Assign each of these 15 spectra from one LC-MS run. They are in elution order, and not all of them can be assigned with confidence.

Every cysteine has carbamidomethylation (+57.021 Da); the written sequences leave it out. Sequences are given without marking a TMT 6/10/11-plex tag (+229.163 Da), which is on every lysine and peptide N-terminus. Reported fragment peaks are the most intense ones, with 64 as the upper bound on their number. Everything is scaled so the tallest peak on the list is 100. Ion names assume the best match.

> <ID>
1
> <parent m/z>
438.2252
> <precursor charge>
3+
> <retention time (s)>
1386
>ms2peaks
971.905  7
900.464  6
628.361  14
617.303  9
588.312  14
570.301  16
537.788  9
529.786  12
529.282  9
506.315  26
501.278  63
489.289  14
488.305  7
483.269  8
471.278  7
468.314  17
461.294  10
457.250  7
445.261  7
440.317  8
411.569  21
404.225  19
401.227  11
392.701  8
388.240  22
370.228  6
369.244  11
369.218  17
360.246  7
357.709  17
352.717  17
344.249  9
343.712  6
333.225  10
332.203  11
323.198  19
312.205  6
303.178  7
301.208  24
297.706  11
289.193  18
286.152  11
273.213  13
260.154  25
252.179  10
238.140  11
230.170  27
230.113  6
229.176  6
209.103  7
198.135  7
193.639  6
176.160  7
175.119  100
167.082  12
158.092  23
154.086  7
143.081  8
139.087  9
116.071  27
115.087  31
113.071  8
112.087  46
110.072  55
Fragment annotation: 112.087 [imm R-NH3]; 158.092 [y_1-NH3]; 175.119 [y_1]; 230.170 [intact tag]; 273.213 [a_1]; 286.152 [y_2-NH3]; 301.208 [b_1]; 303.178 [y_2]; 323.198 [b_4^2+]; 357.709 [b_5-H3PO4^2+]; 360.246 [a_2]; 370.228 [b_2-H2O]; 388.240 [b_2]; 404.225 [y_3]; 461.294 [a_3]; 471.278 [b_3-H2O]; 483.269 [y_4-H2O]; 489.289 [b_3]; 501.278 [y_4]; 570.301 [y_5-H3PO4]; 628.361 [b_4-NH3]
Ranking: {"ASTRS(+79.97)PTQR": "99%"}
PTMs: phosphorylation on S5; Monoisotopic mass: 1311.6499 Da

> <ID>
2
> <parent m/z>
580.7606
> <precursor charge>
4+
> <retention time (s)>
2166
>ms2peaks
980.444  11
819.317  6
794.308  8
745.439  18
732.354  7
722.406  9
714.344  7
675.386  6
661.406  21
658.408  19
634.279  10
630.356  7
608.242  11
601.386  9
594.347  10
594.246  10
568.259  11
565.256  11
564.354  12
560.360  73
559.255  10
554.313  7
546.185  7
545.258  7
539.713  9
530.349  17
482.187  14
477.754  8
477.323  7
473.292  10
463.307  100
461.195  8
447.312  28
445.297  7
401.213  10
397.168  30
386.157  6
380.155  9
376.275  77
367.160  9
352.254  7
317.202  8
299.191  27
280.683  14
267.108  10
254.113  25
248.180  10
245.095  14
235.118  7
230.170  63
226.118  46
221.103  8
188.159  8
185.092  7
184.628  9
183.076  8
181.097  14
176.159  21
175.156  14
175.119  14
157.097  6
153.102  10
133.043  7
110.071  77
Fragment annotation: 110.071 [imm H]; 133.043 [imm C(cam)]; 157.097 [internal PS-CO]; 185.092 [internal PS]; 230.170 [intact tag]; 235.118 [internal HP]; 245.095 [internal PM(+15.99)]; 267.108 [internal HE]; 280.683 [y_3^2+]; 376.275 [y_1]; 397.168 [b_1]; 445.297 [y_2-H2O]; 463.307 [y_2]; 539.713 [b_7^2+]; 546.185 [internal PM(+15.99)ADD]; 554.313 [b_4-H3PO4]; 559.255 [b_8-H3PO4^2+]; 560.360 [y_3]; 565.256 [b_3]; 608.242 [b_8^2+]; 634.279 [b_4-H2O]; 675.386 [y_4]; 714.344 [b_5-H3PO4]; 794.308 [b_5-H2O]; 980.444 [b_7-H3PO4]
Ranking: {"S(+79.97)PASCHEHPM(+15.99)ADDPSK": "99%"}
PTMs: phosphorylation on S1 and oxidation on M10; Monoisotopic mass: 2319.0067 Da

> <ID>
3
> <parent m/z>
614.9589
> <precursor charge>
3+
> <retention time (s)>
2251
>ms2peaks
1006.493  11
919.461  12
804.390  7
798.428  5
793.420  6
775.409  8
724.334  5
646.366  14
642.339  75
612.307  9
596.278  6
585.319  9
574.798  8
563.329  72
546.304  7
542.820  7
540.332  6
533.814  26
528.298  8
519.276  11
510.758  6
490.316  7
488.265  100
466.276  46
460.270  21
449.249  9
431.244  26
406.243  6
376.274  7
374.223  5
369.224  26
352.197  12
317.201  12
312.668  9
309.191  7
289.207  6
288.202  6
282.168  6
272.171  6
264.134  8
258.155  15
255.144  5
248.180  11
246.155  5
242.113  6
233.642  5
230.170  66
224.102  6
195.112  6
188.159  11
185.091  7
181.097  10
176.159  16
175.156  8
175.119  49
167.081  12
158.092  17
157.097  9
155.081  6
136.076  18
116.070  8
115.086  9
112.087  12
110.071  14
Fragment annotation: 112.087 [imm R-NH3]; 155.081 [internal GP]; 157.097 [internal PS-CO]; 158.092 [y_1-NH3]; 167.081 [internal PS-H2O]; 175.119 [y_1]; 185.091 [internal PS]; 195.112 [internal PP]; 224.102 [internal GPS-H2O]; 230.170 [intact tag]; 233.642 [y_4^2+]; 242.113 [internal GPS]; 255.144 [y_2-NH3]; 272.171 [y_2]; 282.168 [y_5^2+]; 289.207 [a_1]; 317.201 [b_1]; 352.197 [y_3-NH3]; 369.224 [y_3]; 374.223 [b_2]; 431.244 [b_3]; 449.249 [y_4-NH3]; 460.270 [a_4]; 466.276 [y_4]; 488.265 [b_4]; 546.304 [y_5-NH3]; 563.329 [y_5]; 585.319 [b_5]; 642.339 [b_6]; 646.366 [y_6-H3PO4]; 775.409 [y_7-H3PO4]; 919.461 [y_9-H3PO4]; 1006.493 [y_10-H3PO4]
Ranking: {"SGGGPGPSGSET(+79.97)PPPPR": "70%", "SGGGPGPSGS(+79.97)ETPPPPR": "25%"}
The doubt is over which residue is modified.

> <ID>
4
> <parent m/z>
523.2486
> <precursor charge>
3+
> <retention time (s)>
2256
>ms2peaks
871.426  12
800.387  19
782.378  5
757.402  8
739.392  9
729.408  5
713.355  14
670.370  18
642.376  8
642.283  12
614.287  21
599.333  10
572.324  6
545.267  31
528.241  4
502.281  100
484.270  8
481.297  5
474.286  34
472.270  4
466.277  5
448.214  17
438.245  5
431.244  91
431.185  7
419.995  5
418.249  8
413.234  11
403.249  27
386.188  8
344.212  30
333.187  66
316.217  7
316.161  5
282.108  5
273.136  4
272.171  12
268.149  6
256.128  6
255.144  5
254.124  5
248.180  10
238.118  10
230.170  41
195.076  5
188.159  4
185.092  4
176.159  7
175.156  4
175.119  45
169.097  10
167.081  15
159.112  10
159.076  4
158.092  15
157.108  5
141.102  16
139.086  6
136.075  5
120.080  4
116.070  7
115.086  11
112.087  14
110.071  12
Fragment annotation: 112.087 [imm R-NH3]; 141.102 [internal AP-CO]; 157.108 [y_1-H2O]; 158.092 [y_1-NH3]; 159.076 [internal SA]; 169.097 [internal AP]; 175.119 [y_1]; 230.170 [intact tag]; 238.118 [internal SAP-H2O]; 256.128 [internal SAP]; 273.136 [y_5^2+]; 316.161 [y_3-NH3]; 316.217 [a_1]; 333.187 [y_3]; 344.212 [b_1]; 403.249 [a_2]; 413.234 [b_2-H2O]; 431.185 [y_4-NH3]; 431.244 [b_2]; 448.214 [y_4]; 474.286 [a_3]; 484.270 [b_3-H2O]; 502.281 [b_3]; 528.241 [y_5-NH3]; 545.267 [y_5]; 599.333 [b_4]; 614.287 [y_6-H3PO4]; 642.376 [a_5]; 670.370 [b_5]; 713.355 [y_7-H3PO4]; 729.408 [a_6]; 739.392 [b_6-H2O]; 757.402 [b_6]; 800.387 [y_8-H3PO4]; 871.426 [y_9-H3PO4]
Ranking: {"NSAPASVS(+79.97)PDGTR": "99%"}
PTMs: phosphorylation on S8; Monoisotopic mass: 1566.7242 Da

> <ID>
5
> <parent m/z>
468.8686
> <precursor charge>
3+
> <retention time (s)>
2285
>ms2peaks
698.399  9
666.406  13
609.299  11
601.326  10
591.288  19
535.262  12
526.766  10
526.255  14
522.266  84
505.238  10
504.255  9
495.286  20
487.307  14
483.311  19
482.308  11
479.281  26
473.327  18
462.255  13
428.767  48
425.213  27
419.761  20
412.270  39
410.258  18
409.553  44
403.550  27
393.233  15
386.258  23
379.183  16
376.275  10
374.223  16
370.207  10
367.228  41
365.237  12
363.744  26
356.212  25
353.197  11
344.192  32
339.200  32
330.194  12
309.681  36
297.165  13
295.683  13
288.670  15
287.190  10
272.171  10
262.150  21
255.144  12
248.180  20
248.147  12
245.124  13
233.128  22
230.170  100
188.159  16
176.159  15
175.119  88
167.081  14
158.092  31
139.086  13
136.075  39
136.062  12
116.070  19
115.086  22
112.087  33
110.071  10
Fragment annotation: 112.087 [imm R-NH3]; 136.075 [imm Y]; 158.092 [y_1-NH3]; 175.119 [y_1]; 230.170 [intact tag]; 245.124 [y_2-NH3]; 262.150 [y_2]; 309.681 [b_3-H3PO4^2+]; 365.237 [a_1]; 393.233 [b_1]; 425.213 [y_3]; 462.255 [b_2-H3PO4]; 504.255 [y_4-H2O]; 505.238 [y_4-NH3]; 522.266 [y_4]; 591.288 [y_5-H3PO4]
Ranking: {"YS(+79.97)RS(+79.97)PYSR": "99%"}
PTMs: phosphorylation on S2 and phosphorylation on S4; Monoisotopic mass: 1403.5839 Da

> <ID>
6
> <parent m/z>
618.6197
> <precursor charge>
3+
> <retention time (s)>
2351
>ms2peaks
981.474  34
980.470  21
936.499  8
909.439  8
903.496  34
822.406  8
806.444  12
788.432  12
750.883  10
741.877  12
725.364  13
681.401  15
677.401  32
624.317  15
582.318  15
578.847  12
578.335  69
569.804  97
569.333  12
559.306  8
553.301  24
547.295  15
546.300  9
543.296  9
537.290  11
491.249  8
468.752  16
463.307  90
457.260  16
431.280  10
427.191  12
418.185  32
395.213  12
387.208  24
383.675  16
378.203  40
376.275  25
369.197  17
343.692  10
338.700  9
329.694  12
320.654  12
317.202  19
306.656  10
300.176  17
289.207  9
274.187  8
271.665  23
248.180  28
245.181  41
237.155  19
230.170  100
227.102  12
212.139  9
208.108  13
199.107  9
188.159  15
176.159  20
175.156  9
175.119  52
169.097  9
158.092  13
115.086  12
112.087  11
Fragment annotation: 112.087 [imm R-NH3]; 230.170 [intact tag]; 237.155 [b_2^2+]; 271.665 [b_3-H3PO4^2+]; 289.207 [a_1]; 300.176 [b_4-H3PO4^2+]; 317.202 [b_1]; 320.654 [b_3^2+]; 343.692 [b_5-H3PO4^2+]; 376.275 [y_1]; 383.675 [b_5-H2O^2+]; 395.213 [y_5-NH3^2+]; 427.191 [b_6-H3PO4^2+]; 463.307 [y_2]; 578.335 [y_3]; 677.401 [y_4]; 788.432 [y_5-H2O]; 806.444 [y_5]; 903.496 [y_6]
Ranking: {"SRS(+79.97)GSS(+79.97)PEVDSK": "75%", "SRS(+79.97)GS(+79.97)SPEVDSK": "25%"}
The doubt is over which residue is modified.

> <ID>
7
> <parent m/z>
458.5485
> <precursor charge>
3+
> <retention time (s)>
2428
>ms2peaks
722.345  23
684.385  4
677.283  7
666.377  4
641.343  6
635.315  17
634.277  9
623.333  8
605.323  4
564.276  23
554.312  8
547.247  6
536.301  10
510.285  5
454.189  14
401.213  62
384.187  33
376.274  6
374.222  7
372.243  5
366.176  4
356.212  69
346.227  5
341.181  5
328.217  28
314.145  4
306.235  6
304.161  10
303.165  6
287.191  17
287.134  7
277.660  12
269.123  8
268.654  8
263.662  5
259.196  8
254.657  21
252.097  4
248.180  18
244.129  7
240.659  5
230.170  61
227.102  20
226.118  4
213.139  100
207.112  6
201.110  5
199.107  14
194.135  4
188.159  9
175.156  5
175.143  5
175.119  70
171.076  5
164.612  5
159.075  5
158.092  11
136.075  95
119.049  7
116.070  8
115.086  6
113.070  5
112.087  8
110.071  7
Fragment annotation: 112.087 [imm R-NH3]; 136.075 [imm Y]; 158.092 [y_1-NH3]; 159.075 [internal SA]; 175.119 [y_1]; 199.107 [internal PT]; 201.110 [y_3^2+]; 227.102 [internal PE]; 230.170 [intact tag]; 259.196 [a_1]; 287.134 [y_2-NH3]; 287.191 [b_1]; 304.161 [y_2]; 356.212 [b_2-H3PO4]; 384.187 [y_3-NH3]; 401.213 [y_3]; 454.189 [b_2]; 547.247 [y_4-NH3]; 554.312 [b_4-H3PO4]; 564.276 [y_4]; 634.277 [b_4-H2O]; 635.315 [y_5]; 641.343 [b_5-H3PO4]; 722.345 [y_6]
Ranking: {"GS(+79.97)PTSAYPER": "98%"}
PTMs: phosphorylation on S2; Monoisotopic mass: 1372.6227 Da

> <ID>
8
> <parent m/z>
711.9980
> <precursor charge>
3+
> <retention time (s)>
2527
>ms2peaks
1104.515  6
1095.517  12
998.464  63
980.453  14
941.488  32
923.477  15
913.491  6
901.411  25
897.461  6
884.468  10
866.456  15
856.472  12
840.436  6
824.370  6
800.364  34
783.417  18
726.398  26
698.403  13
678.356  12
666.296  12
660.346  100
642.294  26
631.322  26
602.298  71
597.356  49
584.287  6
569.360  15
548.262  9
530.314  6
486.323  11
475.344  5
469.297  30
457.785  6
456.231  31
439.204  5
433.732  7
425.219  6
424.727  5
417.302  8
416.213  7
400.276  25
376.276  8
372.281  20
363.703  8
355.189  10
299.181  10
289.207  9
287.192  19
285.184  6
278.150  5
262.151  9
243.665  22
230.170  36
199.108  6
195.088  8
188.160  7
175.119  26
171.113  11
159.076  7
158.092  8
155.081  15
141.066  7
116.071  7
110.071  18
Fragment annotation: 110.071 [imm H]; 141.066 [internal GT-H2O]; 155.081 [internal GP]; 158.092 [y_1-NH3]; 159.076 [internal GT]; 171.113 [internal PT-CO]; 175.119 [y_1]; 195.088 [internal GH]; 199.108 [internal PT]; 230.170 [intact tag]; 262.151 [y_2]; 287.192 [b_1]; 372.281 [a_2]; 400.276 [b_2]; 439.204 [y_4-NH3]; 456.231 [y_4]; 469.297 [b_3-H3PO4]; 548.262 [y_11^2+]; 597.356 [b_4-H3PO4]; 642.294 [y_6]; 726.398 [b_5-H3PO4]; 783.417 [b_6-H3PO4]; 800.364 [y_8]; 824.370 [b_5]; 884.468 [b_7-H3PO4]; 901.411 [y_9]; 941.488 [b_8-H3PO4]; 998.464 [y_10]; 1095.517 [y_11]
Ranking: {"GLS(+79.97)QEGTGPPTSAGEGHSR": "99%"}
PTMs: phosphorylation on S3; Monoisotopic mass: 2132.9691 Da

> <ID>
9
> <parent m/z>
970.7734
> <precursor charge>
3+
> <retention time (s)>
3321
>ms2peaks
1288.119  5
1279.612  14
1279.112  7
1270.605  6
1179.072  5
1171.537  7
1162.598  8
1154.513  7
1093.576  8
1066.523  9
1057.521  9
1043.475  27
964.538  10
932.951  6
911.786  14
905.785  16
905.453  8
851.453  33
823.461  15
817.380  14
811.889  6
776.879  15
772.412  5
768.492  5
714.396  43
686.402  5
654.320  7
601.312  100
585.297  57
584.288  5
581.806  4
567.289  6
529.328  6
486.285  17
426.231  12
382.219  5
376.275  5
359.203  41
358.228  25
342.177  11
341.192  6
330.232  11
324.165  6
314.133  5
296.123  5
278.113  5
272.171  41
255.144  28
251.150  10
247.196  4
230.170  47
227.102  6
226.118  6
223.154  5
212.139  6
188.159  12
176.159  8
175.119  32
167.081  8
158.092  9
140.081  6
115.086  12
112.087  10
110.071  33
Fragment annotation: 110.071 [imm H]; 112.087 [imm R-NH3]; 158.092 [y_1-NH3]; 175.119 [y_1]; 223.154 [internal LH-CO]; 226.118 [internal PQ]; 227.102 [internal PE]; 230.170 [intact tag]; 251.150 [internal LH]; 255.144 [y_2-NH3]; 272.171 [y_2]; 296.123 [internal PES-H2O]; 314.133 [internal PES]; 330.232 [a_1]; 341.192 [y_3-H2O]; 342.177 [y_3-NH3]; 358.228 [b_1]; 359.203 [y_3]; 382.219 [internal PQR]; 426.231 [b_5^2+]; 486.285 [b_2]; 567.289 [y_5-H2O]; 581.806 [b_8-H3PO4^2+]; 584.288 [b_3-NH3]; 585.297 [y_5]; 601.312 [b_3]; 654.320 [y_6-H3PO4]; 686.402 [a_4]; 714.396 [b_4]; 772.412 [b_11-H3PO4^2+]; 776.879 [y_13-H3PO4^2+]; 817.380 [y_7-H3PO4]; 823.461 [a_5]; 851.453 [b_5]; 964.538 [b_6]; 1043.475 [y_9-H3PO4]; 1093.576 [b_7]; 1162.598 [b_8-H3PO4]; 1171.537 [y_10-H3PO4]
Ranking: {"QQDLHLES(+79.97)PQRQPEYS(+79.97)PESPR": "99%"}
PTMs: phosphorylation on S8 and phosphorylation on S16; Monoisotopic mass: 2909.2949 Da

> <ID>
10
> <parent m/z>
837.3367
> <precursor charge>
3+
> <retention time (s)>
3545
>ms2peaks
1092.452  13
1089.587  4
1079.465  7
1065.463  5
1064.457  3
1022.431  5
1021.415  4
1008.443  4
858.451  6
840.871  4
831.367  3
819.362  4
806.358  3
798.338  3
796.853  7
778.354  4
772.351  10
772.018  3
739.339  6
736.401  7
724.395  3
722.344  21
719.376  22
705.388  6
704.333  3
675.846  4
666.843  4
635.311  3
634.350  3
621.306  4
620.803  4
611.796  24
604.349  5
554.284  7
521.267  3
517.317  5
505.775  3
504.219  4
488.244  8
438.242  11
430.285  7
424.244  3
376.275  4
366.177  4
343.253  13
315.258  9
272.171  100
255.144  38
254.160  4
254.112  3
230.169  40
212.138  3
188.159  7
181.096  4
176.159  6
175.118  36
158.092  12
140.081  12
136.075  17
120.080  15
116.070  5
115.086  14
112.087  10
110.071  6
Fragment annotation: 112.087 [imm R-NH3]; 120.080 [imm F]; 136.075 [imm Y]; 158.092 [y_1-NH3]; 175.118 [y_1]; 230.169 [intact tag]; 254.160 [y_2-H2O]; 255.144 [y_2-NH3]; 272.171 [y_2]; 315.258 [a_1]; 343.253 [b_1]; 430.285 [b_2]; 438.242 [b_6^2+]; 488.244 [y_4]; 517.317 [b_3]; 554.284 [b_8-H3PO4^2+]; 604.349 [b_4]; 611.796 [b_9-H3PO4^2+]; 635.311 [y_5]; 704.333 [y_6-H2O]; 719.376 [b_5]; 722.344 [y_6]; 819.362 [y_7-H2O]; 858.451 [b_6-NH3]; 1021.415 [y_9-H3PO4]; 1092.452 [y_10-H3PO4]
Ranking: {"LSSSDRYS(+79.97)DAS(+79.97)DDSFSEPR": "85%", "LSSSDRYS(+79.97)DASDDS(+79.97)FSEPR": "10%"}
The doubt is over which residue is modified.
PTMs: phosphorylation on S8 and phosphorylation on S11; Monoisotopic mass: 2508.9886 Da

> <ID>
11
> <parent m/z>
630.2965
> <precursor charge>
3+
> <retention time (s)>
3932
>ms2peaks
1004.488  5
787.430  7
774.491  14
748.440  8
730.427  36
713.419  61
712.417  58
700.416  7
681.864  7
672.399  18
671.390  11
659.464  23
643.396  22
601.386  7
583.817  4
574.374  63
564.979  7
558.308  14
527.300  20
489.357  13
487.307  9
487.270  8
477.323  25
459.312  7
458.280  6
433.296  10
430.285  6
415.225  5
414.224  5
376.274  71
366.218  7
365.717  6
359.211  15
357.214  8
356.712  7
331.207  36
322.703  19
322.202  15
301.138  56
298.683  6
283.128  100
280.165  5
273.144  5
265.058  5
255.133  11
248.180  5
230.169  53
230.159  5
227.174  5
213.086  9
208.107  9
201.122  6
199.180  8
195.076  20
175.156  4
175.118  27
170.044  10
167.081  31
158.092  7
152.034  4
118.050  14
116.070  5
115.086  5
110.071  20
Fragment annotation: 158.092 [y_1-NH3]; 175.118 [y_1]; 230.169 [intact tag]; 280.165 [y_5^2+]; 331.207 [y_3]; 359.211 [b_1]; 430.285 [a_2]; 458.280 [b_2]; 527.300 [b_3-H3PO4]; 583.817 [y_11-H3PO4^2+]; 672.399 [y_6]; 787.430 [y_7]
Ranking: {"EVS(+79.97)PGS(+79.97)RDILDGVR": "90%"}
PTMs: phosphorylation on S3 and phosphorylation on S6; Monoisotopic mass: 1887.8696 Da

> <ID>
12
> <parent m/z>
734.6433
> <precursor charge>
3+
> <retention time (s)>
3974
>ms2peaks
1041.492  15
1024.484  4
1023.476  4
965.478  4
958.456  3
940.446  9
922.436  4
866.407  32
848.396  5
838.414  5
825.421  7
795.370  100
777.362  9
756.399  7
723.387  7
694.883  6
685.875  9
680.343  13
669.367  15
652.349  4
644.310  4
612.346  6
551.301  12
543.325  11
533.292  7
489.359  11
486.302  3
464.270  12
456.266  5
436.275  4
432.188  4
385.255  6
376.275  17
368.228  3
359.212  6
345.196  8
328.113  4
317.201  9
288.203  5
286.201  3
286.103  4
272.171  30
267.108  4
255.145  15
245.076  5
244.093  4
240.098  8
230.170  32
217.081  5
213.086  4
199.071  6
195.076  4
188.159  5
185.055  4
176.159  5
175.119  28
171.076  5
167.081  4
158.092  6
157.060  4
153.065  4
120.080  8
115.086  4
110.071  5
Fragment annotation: 120.080 [imm F]; 158.092 [y_1-NH3]; 175.119 [y_1]; 199.071 [internal SE-H2O]; 217.081 [internal SE]; 230.170 [intact tag]; 245.076 [internal ED]; 255.145 [y_2-NH3]; 272.171 [y_2]; 317.201 [b_1]; 368.228 [y_3-NH3]; 385.255 [y_3]; 436.275 [a_2]; 464.270 [b_2]; 486.302 [y_4]; 533.292 [b_3-H2O]; 543.325 [y_5]; 551.301 [b_3]; 612.346 [y_6-H3PO4]; 652.349 [a_4]; 669.367 [y_7-H3PO4]; 680.343 [b_4]; 756.399 [y_8-H3PO4]; 777.362 [b_5-H2O]; 795.370 [b_5]; 838.414 [a_6]; 848.396 [b_6-H2O]; 866.407 [b_6]; 958.456 [y_10-H3PO4]; 965.478 [b_7]
Ranking: {"SFSEDAVT(+79.97)DSSGS(+79.97)GTLPR": "90%", "SFSEDAVTDS(+79.97)SGS(+79.97)GTLPR": "5%"}
The doubt is over which residue is modified.
PTMs: phosphorylation on T8 and phosphorylation on S13; Monoisotopic mass: 2200.9129 Da

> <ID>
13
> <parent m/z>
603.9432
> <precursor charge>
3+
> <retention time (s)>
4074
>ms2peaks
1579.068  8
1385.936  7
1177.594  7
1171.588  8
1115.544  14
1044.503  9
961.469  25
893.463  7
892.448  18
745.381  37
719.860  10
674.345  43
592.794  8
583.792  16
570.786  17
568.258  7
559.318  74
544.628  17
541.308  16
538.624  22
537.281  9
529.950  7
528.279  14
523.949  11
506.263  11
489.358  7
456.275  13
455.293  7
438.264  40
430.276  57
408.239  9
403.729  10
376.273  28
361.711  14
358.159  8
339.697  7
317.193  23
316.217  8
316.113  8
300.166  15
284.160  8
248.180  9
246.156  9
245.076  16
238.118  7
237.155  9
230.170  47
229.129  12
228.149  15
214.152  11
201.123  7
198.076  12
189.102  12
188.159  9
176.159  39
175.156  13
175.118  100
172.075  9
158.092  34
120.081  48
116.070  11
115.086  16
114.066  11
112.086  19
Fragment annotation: 112.086 [imm R-NH3]; 120.081 [imm F]; 158.092 [y_1-NH3]; 175.118 [y_1]; 228.149 [b_2-H2O^2+]; 229.129 [y_2-NH3]; 230.170 [intact tag]; 237.155 [b_2^2+]; 245.076 [internal DE]; 246.156 [y_2]; 300.166 [y_3-NH3]; 316.113 [internal ADE]; 317.193 [y_3]; 358.159 [internal DEL]; 430.276 [y_4]; 455.293 [b_2-H2O]; 456.275 [b_2-NH3]; 541.308 [y_5-H2O]; 559.318 [y_5]; 674.345 [y_6]; 745.381 [y_7]; 892.448 [y_8]; 961.469 [y_9-H3PO4]
Ranking: {"SRPT(+79.97)S(+79.97)FADELAAR": "65%", "S(+79.97)RPTS(+79.97)FADELAAR": "35%"}
The doubt is over which residue is modified.

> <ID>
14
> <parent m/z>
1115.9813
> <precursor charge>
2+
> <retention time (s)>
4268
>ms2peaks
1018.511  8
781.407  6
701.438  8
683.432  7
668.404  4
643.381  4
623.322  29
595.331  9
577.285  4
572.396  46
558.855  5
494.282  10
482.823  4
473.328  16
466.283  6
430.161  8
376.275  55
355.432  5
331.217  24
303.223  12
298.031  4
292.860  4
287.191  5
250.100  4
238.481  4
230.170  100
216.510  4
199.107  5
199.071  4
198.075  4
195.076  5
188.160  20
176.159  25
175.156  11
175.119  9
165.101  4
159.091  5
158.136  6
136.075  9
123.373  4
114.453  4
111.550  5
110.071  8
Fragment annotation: 136.075 [imm Y]; 159.091 [imm W]; 230.170 [intact tag]; 303.223 [a_1]; 331.217 [b_1]; 376.275 [y_1]; 466.283 [a_2]; 494.282 [b_2]; 572.396 [y_3]; 595.331 [a_3]; 623.322 [b_3]; 683.432 [y_4-H2O]; 701.438 [y_4]
Ranking: {"TYEWS(+79.97)S(+79.97)EEEEPVK": "99%"}
PTMs: phosphorylation on S5 and phosphorylation on S6; Monoisotopic mass: 2229.9526 Da

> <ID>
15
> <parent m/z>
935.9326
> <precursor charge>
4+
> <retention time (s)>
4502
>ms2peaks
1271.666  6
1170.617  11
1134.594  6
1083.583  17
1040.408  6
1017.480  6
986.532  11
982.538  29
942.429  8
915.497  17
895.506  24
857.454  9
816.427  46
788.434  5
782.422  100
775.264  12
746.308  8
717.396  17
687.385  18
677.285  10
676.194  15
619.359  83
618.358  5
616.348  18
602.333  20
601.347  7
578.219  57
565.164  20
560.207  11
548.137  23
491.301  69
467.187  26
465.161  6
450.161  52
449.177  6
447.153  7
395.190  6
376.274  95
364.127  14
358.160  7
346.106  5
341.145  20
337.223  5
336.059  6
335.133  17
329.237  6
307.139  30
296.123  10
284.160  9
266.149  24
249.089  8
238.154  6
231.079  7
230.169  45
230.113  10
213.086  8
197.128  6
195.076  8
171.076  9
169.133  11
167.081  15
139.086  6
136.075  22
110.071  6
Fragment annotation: 110.071 [imm H]; 230.169 [intact tag]; 329.237 [b_1]; 358.160 [internal VEE]; 364.127 [internal PVS(+79.97)]; 376.274 [y_1]; 491.301 [y_2]; 602.333 [y_3-H2O]; 616.348 [b_4]; 687.385 [b_5]; 717.396 [y_4]; 788.434 [a_6]; 816.427 [b_6]; 857.454 [y_6-H3PO4]; 915.497 [b_7]; 986.532 [b_8]; 1017.480 [y_7-H3PO4]; 1083.583 [b_9]
Ranking: {"VSAEAEVAPVS(+79.97)PEVTQEVVEEHCAS(+79.97)PEDK": "75%", "VSAEAEVAPVSPEVT(+79.97)QEVVEEHCAS(+79.97)PEDK": "15%"}
The doubt is over which residue is modified.

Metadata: Sample: Homo sapiens. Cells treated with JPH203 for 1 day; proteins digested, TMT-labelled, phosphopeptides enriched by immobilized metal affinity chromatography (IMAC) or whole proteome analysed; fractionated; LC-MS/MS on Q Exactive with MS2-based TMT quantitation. Conditions of this sample: strain: KKU-100; material: biliary tract cancer cells; extract: IMAC phosphopeptide enrichment. Digestion enzyme: trypsin. Recorded on Q Exactive.